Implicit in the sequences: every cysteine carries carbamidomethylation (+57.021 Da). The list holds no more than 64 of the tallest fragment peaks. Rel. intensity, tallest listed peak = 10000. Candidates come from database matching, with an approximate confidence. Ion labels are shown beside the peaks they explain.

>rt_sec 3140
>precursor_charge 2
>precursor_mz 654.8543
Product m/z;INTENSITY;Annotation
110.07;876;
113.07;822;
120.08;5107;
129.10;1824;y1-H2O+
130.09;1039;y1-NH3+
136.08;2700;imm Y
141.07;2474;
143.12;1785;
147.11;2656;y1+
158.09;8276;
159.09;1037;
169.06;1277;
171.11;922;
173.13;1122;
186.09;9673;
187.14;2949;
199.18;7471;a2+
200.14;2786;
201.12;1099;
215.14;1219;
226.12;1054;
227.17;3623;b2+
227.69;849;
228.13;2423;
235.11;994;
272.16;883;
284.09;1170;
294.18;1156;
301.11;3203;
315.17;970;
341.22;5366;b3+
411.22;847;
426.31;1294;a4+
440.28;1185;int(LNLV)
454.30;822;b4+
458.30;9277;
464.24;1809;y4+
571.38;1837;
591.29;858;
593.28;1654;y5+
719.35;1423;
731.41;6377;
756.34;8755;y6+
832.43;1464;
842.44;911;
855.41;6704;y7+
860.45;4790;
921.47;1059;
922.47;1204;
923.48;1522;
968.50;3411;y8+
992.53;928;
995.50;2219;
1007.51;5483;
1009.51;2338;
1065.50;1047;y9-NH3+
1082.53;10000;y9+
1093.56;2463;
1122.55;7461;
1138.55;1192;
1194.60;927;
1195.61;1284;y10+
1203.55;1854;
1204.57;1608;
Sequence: LLNLVYETTDK
Confidence in the match: firm, 99%
Could also be: -
Modified residues: none
Precursor mass error: -2.5 ppm
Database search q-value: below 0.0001
Taxon: Homo sapiens
Peptide ends: one end was not made by the enzyme
Residues the ladder does not order: T8-D10

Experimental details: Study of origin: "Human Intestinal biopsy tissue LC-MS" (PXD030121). Material from Homo sapiens was analysed. Recorded for this sample: material: colon biopsy tissue; clinical group: severe ulcerative colitis; treatment: none (no infliximab history). The enzyme used for digestion was trypsin. MS2 spectra: HCD, acquired on Orbitrap Exploris 480.